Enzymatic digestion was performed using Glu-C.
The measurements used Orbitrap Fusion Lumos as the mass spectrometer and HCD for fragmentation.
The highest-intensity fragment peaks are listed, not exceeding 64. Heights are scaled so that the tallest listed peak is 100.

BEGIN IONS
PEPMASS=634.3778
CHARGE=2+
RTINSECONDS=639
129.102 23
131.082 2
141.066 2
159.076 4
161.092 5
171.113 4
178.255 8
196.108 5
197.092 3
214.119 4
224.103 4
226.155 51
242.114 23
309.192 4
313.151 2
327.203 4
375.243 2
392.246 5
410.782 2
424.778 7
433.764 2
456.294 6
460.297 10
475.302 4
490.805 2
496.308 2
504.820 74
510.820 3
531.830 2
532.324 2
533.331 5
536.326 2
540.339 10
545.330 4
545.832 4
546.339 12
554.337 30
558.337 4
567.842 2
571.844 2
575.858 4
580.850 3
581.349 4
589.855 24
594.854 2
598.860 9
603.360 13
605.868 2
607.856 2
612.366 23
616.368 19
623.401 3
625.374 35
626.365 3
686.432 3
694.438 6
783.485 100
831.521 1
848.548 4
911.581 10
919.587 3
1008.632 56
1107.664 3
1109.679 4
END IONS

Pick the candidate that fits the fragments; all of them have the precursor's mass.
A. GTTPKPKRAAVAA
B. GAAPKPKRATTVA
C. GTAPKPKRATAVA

Best fit: A

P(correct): 99%
Explained peaks:
a2 131.082
b2-H2O 141.066
b2 159.076
y2 161.092
internal AV 171.113
internal PK 226.155
b3-H2O 242.114
internal TPK-H2O 309.192
internal TPK 327.203
y8²⁺ 392.246
b8²⁺ 433.764
y9²⁺ 456.294
y10-NH3²⁺ 496.308
y10²⁺ 504.820
b11-H2O²⁺ 545.330
b11-H2O²⁺ iso1 545.832
y11-H2O²⁺ 546.339
b11²⁺ 554.337
y6 558.337
b12-H2O²⁺ 580.850
b12-H2O²⁺ iso1 581.349
b12²⁺ 589.855
y12²⁺ 605.868
internal PKRAAV 623.401
parent-H2O²⁺ 625.374
y7 686.432
y8 783.485
y9 911.581
y10 1008.632
b11 1107.664
y11 1109.679